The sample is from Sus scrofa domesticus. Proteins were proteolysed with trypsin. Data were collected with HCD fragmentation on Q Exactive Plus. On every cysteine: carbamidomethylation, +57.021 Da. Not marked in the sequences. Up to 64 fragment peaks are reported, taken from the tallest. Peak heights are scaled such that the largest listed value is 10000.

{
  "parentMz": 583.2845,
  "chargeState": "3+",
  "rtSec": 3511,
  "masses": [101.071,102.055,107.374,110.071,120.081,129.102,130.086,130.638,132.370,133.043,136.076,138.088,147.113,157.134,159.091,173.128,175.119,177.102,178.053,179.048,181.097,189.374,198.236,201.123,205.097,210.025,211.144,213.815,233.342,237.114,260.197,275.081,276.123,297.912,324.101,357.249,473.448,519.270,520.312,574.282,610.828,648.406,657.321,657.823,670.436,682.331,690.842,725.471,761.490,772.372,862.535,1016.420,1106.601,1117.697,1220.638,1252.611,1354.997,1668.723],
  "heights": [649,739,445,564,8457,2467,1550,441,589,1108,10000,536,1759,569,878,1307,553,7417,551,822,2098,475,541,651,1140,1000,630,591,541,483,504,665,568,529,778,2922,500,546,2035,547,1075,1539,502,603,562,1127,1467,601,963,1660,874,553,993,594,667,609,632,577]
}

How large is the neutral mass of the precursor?
Computed: 1746.832 Da. Method: (m/z − 1.00728) × 3.

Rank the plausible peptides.
#1 GFYCNDETIKYPLK (prob. 99%)

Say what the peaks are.
136.076 immonium Y; 120.081 immonium F; 177.102 a2; 357.249 y3; 129.102 y1-H2O; 520.312 y4; 147.113 y1; 772.372 y12++; 130.086 y1-NH3; 648.406 y5; 690.842 y11++; 205.097 b2; 682.331 y11-NH3++; 133.043 immonium C(cam); 610.828 y10++; 1106.601 y9; 761.490 y6; 862.535 y7; 324.101 int. YC; 102.055 immonium E; 275.081 int. CN; 211.144 int. PL; 260.197 y2